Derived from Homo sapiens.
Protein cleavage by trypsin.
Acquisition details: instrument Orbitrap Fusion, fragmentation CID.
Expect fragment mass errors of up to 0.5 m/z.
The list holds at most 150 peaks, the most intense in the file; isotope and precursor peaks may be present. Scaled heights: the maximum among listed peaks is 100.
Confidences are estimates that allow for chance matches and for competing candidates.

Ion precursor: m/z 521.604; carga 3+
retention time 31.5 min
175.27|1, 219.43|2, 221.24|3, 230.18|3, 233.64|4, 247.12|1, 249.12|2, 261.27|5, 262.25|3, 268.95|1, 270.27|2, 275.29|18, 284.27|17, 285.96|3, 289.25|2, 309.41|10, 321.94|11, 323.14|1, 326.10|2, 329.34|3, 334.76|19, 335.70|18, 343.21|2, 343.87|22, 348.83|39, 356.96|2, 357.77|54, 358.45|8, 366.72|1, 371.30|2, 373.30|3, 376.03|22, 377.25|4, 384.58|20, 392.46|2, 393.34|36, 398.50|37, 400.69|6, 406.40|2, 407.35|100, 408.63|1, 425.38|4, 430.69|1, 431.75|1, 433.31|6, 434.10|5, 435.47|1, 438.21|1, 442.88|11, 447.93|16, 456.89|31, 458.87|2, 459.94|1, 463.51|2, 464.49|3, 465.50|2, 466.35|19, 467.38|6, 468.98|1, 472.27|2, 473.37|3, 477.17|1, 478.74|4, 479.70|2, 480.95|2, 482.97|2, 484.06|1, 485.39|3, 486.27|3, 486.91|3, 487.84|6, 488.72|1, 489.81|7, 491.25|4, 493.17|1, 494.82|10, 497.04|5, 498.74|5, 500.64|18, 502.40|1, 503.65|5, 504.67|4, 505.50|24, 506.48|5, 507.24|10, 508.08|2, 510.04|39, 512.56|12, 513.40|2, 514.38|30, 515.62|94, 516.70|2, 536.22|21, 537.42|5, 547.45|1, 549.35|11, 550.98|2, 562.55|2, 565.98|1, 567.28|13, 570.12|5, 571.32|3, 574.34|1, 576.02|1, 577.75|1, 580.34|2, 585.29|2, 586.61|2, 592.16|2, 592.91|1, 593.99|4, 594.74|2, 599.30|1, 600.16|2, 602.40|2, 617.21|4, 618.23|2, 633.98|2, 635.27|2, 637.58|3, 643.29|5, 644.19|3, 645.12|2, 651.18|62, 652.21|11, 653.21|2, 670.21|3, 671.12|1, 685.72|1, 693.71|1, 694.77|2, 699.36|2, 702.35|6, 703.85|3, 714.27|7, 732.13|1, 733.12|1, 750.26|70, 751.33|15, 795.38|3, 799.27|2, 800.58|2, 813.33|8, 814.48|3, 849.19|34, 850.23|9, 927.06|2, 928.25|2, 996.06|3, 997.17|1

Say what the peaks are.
{"284.27": "b3++", "357.77": "b4++", "376.03": "y3 or y6++", "407.35": "b5++", "447.93": "b6-H2O++", "456.89": "b6++", "466.35": "b2", "467.38": "b2 M+1", "505.50": "b7-H2O++", "514.38": "b7++", "515.62": "p-H2O+++", "536.22": "y4", "549.35": "y9++ or b3-H2O", "567.28": "b3", "651.18": "y5", "652.21": "y5 M+1", "714.27": "b4", "750.26": "y6", "751.33": "y6 M+1", "813.33": "b5", "814.48": "b5 M+1", "849.19": "y7", "850.23": "y7 M+1"}

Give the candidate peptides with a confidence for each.
[TMT6plex]-VHTFVVDC[Carbamidomethyl]SNR (99%)

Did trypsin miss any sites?
Count: 0.

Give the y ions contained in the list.
y4, y5, y6 and y7.